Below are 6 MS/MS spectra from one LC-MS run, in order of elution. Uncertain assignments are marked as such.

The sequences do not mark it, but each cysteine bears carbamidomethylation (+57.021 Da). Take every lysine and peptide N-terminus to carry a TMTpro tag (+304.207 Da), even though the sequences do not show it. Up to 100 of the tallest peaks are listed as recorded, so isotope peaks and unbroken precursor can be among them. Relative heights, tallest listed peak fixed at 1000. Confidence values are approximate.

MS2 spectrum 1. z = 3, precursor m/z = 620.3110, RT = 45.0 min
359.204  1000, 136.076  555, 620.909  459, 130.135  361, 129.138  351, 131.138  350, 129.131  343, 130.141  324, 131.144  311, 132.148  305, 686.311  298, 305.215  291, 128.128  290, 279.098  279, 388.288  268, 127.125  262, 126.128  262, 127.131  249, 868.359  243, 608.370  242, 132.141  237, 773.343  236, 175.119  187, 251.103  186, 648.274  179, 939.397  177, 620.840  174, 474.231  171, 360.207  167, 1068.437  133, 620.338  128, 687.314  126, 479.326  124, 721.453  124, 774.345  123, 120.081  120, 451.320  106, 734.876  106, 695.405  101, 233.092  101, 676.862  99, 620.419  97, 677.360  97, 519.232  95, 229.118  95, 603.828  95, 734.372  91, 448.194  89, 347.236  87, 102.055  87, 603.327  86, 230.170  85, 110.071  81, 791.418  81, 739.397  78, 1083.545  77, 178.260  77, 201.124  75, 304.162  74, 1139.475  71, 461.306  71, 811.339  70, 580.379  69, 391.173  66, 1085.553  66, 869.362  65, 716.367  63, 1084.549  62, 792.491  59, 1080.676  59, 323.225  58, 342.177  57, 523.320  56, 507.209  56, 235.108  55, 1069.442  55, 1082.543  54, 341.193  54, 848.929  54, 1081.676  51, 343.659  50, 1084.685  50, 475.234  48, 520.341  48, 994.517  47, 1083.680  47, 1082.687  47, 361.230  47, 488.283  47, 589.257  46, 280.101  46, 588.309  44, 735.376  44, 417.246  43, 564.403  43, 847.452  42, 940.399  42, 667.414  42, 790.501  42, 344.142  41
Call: no reliable match

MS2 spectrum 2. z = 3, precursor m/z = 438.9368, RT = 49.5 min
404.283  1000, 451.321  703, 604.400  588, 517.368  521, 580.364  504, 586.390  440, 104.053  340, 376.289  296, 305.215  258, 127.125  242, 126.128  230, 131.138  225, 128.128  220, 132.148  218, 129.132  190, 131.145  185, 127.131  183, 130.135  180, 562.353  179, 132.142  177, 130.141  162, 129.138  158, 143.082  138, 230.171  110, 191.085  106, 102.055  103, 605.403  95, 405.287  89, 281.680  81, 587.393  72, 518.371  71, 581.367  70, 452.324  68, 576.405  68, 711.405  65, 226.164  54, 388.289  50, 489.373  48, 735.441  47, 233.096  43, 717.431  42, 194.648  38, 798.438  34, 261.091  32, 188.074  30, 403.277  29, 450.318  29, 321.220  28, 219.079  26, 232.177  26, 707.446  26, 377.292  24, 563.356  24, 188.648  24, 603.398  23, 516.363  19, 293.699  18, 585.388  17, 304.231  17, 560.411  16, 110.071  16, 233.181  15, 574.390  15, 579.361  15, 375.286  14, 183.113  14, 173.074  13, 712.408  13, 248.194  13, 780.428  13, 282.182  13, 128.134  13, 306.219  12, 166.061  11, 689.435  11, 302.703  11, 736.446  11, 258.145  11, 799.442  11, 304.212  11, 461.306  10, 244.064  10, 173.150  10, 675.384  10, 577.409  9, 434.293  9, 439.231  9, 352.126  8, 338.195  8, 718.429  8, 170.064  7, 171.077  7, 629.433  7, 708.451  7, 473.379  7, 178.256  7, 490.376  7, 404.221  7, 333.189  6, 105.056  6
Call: not identified

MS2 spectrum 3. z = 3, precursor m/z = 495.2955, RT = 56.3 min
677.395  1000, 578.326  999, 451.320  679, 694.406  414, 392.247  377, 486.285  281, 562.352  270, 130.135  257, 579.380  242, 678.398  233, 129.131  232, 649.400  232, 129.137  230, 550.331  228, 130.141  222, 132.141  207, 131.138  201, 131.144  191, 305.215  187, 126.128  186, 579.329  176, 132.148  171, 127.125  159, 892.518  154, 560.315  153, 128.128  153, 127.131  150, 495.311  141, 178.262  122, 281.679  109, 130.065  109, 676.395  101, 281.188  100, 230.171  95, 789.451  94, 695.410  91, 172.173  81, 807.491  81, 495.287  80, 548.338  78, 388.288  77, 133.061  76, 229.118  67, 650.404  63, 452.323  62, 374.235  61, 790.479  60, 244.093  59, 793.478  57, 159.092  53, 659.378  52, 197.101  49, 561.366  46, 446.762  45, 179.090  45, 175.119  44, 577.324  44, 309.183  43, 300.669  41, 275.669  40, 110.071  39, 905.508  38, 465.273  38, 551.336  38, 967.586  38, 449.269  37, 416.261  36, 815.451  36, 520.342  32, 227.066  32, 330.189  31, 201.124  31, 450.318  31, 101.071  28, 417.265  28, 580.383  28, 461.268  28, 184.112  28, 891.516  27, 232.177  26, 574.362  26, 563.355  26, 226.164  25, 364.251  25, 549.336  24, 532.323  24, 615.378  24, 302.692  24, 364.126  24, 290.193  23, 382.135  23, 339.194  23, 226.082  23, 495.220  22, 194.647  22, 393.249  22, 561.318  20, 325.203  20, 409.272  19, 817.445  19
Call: SWVIDQK
Estimated confidence: fairly high
Formula: C56[13C]14H112N12[15N]4O18; Theoretical neutral mass: 1482.8692 Da; Share of listed intensity explained: 76%
Annotated peaks:
  677.395 b3
  578.326 b2
  451.320 y1
  694.406 y3
  392.247 b1
  562.352 y2-NH3
  130.135 reporter ion
  579.380 y2
  678.398 b3 isotope
  129.131 reporter ion
  649.400 a3
  129.137 reporter ion
  550.331 a2
  130.141 reporter ion
  132.141 reporter ion
  131.138 reporter ion
  131.144 reporter ion
  305.215 tag ion
  126.128 reporter ion
  579.329 b2 isotope
  132.148 reporter ion
  127.125 reporter ion
  560.315 b2-H2O
  128.128 reporter ion
  127.131 reporter ion
  281.679 y2-NH3^2
  676.395 y3-H2O
  695.410 y3 isotope
  807.491 y4
  229.118 internal-ID
  650.404 a3 isotope
  452.323 y1 isotope
  790.479 b4
  244.093 internal-DQ
  159.092 immonium W
  659.378 b3-H2O
  561.366 y2-H2O
  905.508 b5
  551.336 a2 isotope
  201.124 internal-ID-CO
  101.071 immonium Q
  580.383 y2 isotope
  563.355 y2-NH3 isotope
  226.164 y1^2
  364.251 a1
  290.193 y2^2
  339.194 y3-NH3^2
  393.249 b1 isotope
  561.318 b2-H2O isotope

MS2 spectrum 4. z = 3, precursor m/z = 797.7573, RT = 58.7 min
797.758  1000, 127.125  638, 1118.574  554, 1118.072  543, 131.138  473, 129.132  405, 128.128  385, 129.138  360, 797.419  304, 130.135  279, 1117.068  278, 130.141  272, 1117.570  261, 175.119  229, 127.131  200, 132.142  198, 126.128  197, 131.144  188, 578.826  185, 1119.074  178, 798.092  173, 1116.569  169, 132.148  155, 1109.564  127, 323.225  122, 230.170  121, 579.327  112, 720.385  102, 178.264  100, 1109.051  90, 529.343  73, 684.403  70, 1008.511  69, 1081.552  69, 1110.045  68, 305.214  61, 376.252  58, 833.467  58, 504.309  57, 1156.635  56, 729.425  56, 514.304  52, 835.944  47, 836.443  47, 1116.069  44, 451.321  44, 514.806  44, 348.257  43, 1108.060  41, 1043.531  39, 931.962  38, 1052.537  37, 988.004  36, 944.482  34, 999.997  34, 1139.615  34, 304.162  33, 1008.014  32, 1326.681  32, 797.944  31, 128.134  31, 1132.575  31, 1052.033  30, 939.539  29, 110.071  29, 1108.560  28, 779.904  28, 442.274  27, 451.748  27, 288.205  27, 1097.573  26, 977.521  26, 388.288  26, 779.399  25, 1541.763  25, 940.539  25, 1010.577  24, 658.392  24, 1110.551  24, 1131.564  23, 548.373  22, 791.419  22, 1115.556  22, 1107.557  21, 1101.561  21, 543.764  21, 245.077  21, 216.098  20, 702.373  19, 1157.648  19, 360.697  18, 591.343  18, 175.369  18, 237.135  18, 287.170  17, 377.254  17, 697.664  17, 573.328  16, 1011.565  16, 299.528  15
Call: no reliable match
A peptide near this m/z would explain some peaks: AQSELSGAADEAARAEIQIR (3+), giving y1 175.119, y2 288.205, b2 504.309, y4 529.343, b3 591.343, y5 658.392, b4 720.385, y6 729.425, b5 833.467, b7 977.521, y10 1156.635

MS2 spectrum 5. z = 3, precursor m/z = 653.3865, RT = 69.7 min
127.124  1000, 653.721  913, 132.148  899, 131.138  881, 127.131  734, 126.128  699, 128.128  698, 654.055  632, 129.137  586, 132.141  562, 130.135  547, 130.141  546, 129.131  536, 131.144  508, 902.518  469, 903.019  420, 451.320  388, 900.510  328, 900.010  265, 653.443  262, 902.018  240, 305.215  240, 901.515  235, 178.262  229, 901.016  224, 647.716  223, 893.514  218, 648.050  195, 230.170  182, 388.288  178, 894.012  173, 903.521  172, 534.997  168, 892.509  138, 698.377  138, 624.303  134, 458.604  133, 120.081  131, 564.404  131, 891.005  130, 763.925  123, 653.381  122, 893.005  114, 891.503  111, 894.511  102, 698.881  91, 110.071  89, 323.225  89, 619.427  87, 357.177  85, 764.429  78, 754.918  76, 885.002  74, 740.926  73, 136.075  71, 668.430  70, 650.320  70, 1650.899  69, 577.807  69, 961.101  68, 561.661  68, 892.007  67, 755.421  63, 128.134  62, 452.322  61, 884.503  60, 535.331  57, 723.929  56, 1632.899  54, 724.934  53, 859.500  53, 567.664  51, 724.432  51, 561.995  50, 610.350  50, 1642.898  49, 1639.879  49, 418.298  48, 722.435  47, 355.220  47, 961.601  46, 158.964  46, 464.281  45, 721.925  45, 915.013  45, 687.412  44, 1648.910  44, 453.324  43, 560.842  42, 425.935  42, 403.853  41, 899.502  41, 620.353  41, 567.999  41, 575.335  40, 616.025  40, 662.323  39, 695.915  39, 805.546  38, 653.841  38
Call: unknown

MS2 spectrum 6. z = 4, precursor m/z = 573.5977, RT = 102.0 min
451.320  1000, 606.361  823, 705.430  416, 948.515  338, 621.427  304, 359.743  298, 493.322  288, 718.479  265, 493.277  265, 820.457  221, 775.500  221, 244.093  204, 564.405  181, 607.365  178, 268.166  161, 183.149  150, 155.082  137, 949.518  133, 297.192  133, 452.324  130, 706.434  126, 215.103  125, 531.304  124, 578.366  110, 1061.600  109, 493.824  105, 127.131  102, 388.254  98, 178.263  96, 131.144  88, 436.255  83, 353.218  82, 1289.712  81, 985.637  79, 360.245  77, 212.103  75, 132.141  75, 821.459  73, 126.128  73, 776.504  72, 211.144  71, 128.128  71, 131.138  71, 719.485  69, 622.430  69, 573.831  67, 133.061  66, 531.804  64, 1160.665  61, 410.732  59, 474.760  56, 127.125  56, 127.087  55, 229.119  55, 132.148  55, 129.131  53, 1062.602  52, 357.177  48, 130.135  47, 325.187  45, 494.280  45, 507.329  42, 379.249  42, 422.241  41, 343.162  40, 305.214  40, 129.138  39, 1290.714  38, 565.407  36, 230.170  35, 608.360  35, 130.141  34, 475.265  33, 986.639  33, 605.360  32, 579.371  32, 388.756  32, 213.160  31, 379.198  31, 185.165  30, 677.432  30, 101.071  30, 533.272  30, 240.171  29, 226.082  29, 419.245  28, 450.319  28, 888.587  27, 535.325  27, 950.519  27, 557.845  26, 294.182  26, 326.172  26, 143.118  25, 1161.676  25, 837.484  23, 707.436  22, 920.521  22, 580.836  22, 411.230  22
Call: no peptide assigned

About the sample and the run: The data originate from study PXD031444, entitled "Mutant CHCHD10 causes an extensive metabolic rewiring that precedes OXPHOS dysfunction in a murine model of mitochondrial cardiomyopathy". Organism: Mus musculus. Recorded for this sample: material: heart. Enzyme used for proteolysis: trypsin. The instrument in this experiment was Orbitrap Fusion Lumos; ions were fragmented by HCD.